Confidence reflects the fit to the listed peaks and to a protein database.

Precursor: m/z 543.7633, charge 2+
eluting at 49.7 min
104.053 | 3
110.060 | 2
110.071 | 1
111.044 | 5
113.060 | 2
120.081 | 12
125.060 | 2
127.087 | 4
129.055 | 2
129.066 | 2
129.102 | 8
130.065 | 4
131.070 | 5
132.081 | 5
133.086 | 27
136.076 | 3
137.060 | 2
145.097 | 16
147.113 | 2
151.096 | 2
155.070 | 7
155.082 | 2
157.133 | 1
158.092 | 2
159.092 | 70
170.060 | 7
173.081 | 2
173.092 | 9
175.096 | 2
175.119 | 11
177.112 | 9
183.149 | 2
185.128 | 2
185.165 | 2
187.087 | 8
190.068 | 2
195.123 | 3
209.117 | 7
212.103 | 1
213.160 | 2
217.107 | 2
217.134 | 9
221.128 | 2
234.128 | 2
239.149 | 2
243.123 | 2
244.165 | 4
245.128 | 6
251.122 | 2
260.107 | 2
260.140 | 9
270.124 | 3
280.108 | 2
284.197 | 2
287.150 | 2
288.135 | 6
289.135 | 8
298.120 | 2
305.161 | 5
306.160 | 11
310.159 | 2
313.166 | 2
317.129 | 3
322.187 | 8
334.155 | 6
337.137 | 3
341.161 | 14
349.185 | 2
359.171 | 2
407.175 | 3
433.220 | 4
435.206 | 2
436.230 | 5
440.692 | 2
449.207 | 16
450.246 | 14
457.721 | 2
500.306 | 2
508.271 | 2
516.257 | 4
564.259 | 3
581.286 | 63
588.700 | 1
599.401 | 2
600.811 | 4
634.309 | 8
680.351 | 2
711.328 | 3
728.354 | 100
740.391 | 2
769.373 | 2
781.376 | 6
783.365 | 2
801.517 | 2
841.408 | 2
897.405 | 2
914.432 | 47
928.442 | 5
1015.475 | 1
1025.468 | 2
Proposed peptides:
1. ATWFMQFR	99%
Mods: none
Theoretical neutral mass: 1085.5117 Da
Error: +0.3 ppm
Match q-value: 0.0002
Fragment assignments:
mz,ion
175.119,y1
322.187,y2
450.246,y3
581.286,y4
728.354,y5
914.432,y6
457.721,y6(2+)
1015.475,y7
173.092,b2
359.171,b3
158.092,y1-NH3
305.161,y2-NH3
433.220,y3-NH3
564.259,y4-NH3
711.328,y5-NH3
897.405,y6-NH3
449.207,y6-NH3(2+)
155.082,b2-H2O
341.161,b3-H2O
145.097,a2
260.107,int. MQ
260.140,int. TW-CO
270.124,int. TW-H2O
288.135,int. TW
306.160,int. WF-CO
334.155,int. WF
407.175,int. FMQ
435.206,int. TWF
104.053,imm. M
120.081,imm. F
159.092,imm. W

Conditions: Taxonomy: Drosophila melanogaster. Experimental condition: material: ovary; extract: streptavidin-enriched biotinylated peptides. Peptides were produced with trypsin as the protease. Tandem mass spectra were obtained on Orbitrap Eclipse by means of HCD fragmentation.